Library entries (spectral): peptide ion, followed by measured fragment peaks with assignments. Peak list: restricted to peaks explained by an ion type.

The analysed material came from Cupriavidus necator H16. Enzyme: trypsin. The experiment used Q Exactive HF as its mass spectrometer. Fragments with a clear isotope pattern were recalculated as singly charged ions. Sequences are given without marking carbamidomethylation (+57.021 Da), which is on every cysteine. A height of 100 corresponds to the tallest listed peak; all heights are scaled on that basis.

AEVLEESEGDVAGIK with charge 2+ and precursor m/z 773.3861
[
  [102.056,10] <immonium E>
  [129.102,6] <y1-H2O>
  [130.087,7] <y1-NH3>
  [143.118,2] <int(VA-CO)>
  [147.113,14] <y1>
  [171.113,1] <int(VA)>
  [173.093,29] <a2>
  [183.076,1] <b2-H2O>
  [185.165,16] <int(VL-CO)>
  [199.071,3] <int(ES-H2O)>
  [201.087,100] <b2>
  [201.123,3] <int(EV-CO)>
  [213.160,11] <int(VL)>
  [215.139,8] <int(LE-CO)>
  [217.082,2] <int(ES)>
  [228.134,2] <int(VAG)>
  [229.118,3] <int(EV)>
  [243.134,13] <int(LE)>
  [259.093,2] <int(EE)>
  [260.198,3] <y2>
  [272.160,5] <a3>
  [282.145,2] <b3-H2O>
  [300.156,55] <b3>
  [300.195,2] <y3-NH3>
  [317.219,15] <y3>
  [342.201,3] <int(EVL)>
  [372.177,3] <int(LEE)>
  [385.243,2] <a4>
  [388.255,18] <y4>
  [389.130,2] <int(SEGD)>
  [413.240,5] <b4>
  [487.323,13] <y5>
  [542.281,2] <b5>
  [602.345,2] <y6>
  [659.375,14] <y7>
  [788.410,6] <y8>
  [875.448,19] <y9>
  [986.479,3] <y10-H2O>
  [1004.485,18] <y10>
  [1115.512,3] <y11-H2O>
  [1133.536,19] <y11>
  [1246.618,9] <y12>
]
How sure: almost certain, 99%